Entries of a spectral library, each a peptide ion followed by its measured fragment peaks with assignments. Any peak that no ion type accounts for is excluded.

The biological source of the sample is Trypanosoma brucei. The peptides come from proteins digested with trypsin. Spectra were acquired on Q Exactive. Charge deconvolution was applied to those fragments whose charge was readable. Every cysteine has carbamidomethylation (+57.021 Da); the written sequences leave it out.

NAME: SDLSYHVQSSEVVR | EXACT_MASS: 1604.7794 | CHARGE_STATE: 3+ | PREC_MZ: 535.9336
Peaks
	804.421	1.000 = y7
	903.490	0.951 = y8
	110.072	0.899 = Imm-H
	175.119	0.817 = y1
	136.076	0.711 = Imm-Y
	1040.546	0.515 = y9
	676.368	0.486 = y6
	1290.638	0.479 = y11
	102.055	0.450 = Imm-E
	203.066	0.399 = b2
	175.071	0.374 = a2
	388.160	0.360 = internal SYH
Match probability: 99%

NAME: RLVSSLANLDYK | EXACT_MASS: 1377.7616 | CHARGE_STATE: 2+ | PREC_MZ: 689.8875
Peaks
	1378.773	1.000 = p
	1069.603	0.433 = b10
	310.177	0.279 = y2
	129.103	0.260 = y1-H2O
	136.076	0.234 = Imm-Y
	147.113	0.185 = y1
	130.087	0.100 = y1-NH3
	841.495	0.080 = b8
	727.450	0.051 = b7
	656.406	0.046 = b6
	425.205	0.043 = y3
	1232.653	0.035 = b11
Match probability: 99%